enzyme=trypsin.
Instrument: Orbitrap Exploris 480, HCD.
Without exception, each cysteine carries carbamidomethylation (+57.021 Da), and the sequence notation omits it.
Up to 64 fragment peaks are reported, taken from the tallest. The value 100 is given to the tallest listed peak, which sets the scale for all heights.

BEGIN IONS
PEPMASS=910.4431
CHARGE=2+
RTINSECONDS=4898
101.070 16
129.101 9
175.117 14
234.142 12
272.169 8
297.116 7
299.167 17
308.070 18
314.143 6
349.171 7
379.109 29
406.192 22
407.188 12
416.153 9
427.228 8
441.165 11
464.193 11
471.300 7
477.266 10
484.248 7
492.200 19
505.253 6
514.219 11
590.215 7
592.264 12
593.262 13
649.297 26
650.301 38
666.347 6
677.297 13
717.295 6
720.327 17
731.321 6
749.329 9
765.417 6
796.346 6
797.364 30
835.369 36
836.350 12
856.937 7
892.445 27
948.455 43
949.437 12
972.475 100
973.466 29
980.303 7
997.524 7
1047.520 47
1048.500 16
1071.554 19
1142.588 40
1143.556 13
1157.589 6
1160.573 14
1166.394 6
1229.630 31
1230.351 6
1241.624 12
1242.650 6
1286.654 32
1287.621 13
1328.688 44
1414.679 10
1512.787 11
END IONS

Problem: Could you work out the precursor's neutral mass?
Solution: 1818.872 Da; that is (m/z − 1.00728) times 2.

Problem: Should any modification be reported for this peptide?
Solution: Yes, the following: oxidation on M2.

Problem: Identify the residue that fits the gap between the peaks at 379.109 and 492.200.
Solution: A residue mass of 113.084, that of leucine or isoleucine (L/I), matches the observed gap of 113.091.

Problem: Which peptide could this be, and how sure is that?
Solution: CM[+15.9949]AISVAVPVGEETANR
Conf.: 90%
Other candidates: none found

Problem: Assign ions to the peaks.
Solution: 972.475 -> y9 | 1328.688 -> y13 | 1142.588 -> y11 | 379.109 -> b3 | 492.200 -> b4 | 1071.554 -> y10 | 308.070 -> b2 | 175.117 -> y1 | 1241.624 -> y12 | 1512.787 -> y15 | 749.329 -> b7 | 731.321 -> b7-H2O